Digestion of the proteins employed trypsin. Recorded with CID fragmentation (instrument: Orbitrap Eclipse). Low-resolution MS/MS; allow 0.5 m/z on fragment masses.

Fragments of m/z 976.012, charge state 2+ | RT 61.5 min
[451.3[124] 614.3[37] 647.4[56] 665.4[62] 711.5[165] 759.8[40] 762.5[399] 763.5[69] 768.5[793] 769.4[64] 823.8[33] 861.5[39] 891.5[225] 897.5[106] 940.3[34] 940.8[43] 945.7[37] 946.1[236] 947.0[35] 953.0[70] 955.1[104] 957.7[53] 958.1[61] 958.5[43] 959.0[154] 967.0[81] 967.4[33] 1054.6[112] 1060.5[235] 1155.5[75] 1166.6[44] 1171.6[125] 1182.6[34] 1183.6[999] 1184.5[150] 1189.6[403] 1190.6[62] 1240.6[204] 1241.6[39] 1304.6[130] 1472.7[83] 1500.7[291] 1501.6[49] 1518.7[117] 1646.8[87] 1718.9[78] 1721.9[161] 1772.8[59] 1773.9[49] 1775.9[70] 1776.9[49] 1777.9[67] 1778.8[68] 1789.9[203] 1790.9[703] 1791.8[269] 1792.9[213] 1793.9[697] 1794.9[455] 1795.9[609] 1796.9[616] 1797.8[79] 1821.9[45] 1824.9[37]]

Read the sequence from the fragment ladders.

A neutral mass of 1950.009 Da follows from the precursor at m/z 976.012 with charge 2+.

Beginning at water plus a proton (19.018), read the y ions from the C-terminus:
y1 451.3: +432.3 = K(+304.21)
y2 614.3: +163.0 = Y
y3 711.5: +97.2 = P
y4 768.5: +57.0 = G
y5 897.5: +129.0 = E
y6 1060.5: +163.0 = Y
y7 1189.6: +129.1 = E
y8 1304.6: +115.0 = D
Intact peptide (MH+) less the final y ion: 646.4 = a gap consistent with R + W, after taking off the terminal +304.21

b ladder, starting at 1.007 for a proton, read from the N-terminus:
b2 647.4: +646.4 = a gap consistent with R + W, after taking off the terminal +304.21
b3 762.5: +115.1 = D
b4 891.5: +129.0 = E
b5 1054.6: +163.1 = Y
b6 1183.6: +129.0 = E
b7 1240.6: +57.0 = G
b9 1500.7: +260.1 = a gap consistent with E + M, or F + L/I, or L/I + M(+15.99), or P + Y
Beyond the last b ion, up to the whole peptide (MH+, less water): 432.3 = K(+304.21)

What the steps support is {646.4}DEYEGPYK(+304.21); they leave the rest open.

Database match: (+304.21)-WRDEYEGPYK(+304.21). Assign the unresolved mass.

- (+304.21)-WR: calculated 646.388, observed 646.4
Total: 1950.013 Da calculated, 1950.009 Da from the precursor.

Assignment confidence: firm
Peak assignments: {"y1": 451.3, "y2": 614.3, "y3": 711.5, "y4": 768.5, "y5": 897.5, "y6": 1060.5, "y7": 1189.6, "y8": 1304.6, "b2": 647.4, "b3": 762.5, "b4": 891.5, "b5": 1054.6, "b6": 1183.6, "b7": 1240.6, "b9": 1500.7, "y7-H2O": 1171.6, "b6-NH3": 1166.6, "a6": 1155.5, "a9": 1472.7, "prec-H2O^2": 967.0, "b3+i": 763.5, "y4+i": 769.4, "b6+i": 1184.5, "y7+i": 1190.6, "b7+i": 1241.6, "b9+i": 1501.6}